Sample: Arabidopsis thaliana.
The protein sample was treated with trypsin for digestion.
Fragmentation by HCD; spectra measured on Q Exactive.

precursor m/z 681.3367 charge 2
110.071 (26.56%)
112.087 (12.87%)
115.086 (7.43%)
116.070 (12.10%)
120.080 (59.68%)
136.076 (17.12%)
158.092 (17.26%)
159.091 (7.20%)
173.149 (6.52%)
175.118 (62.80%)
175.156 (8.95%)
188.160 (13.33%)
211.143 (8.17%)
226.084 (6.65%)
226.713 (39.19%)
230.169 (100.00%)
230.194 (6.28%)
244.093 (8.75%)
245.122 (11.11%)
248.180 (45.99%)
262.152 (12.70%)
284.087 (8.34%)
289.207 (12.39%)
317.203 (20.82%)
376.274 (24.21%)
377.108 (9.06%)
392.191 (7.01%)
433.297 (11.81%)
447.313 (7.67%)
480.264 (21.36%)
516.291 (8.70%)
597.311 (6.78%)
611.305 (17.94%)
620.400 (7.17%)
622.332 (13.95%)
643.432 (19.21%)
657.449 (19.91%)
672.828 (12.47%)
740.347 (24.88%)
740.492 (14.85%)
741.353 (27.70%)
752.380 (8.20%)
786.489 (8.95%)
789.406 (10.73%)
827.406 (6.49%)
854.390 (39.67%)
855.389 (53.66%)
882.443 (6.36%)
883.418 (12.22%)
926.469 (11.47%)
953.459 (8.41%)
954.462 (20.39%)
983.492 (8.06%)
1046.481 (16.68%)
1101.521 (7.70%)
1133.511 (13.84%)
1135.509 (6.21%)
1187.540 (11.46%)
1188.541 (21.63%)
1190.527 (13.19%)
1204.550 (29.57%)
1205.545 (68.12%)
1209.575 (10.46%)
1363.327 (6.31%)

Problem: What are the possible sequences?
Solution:
1) [TMT6plex]-SYMENVFSR	99%

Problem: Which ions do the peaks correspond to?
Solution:
R-NH3 immonium	112.09
F immonium	120.08
Y immonium	136.08
y1-NH3	158.09
y1	175.12
whole tag	230.17
y2-NH3	245.12
y2	262.15
a1	289.21
b1	317.20
y3-NH3	392.19
b2	480.26
b3	611.31
y5	622.33
prec-NH3++	672.83
b4	740.35
b5	854.39
b6	953.46
b8	1187.54

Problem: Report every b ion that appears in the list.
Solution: b1, b2, b3, b4, b5, b6 and b8.

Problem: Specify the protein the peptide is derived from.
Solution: Glutathione S-transferase DHAR3, chloroplastic (DHAR3, Q8LE52), residues 227 to 235 (other genes whose proteins hold it: 2).

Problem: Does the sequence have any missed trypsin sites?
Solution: Zero missed sites.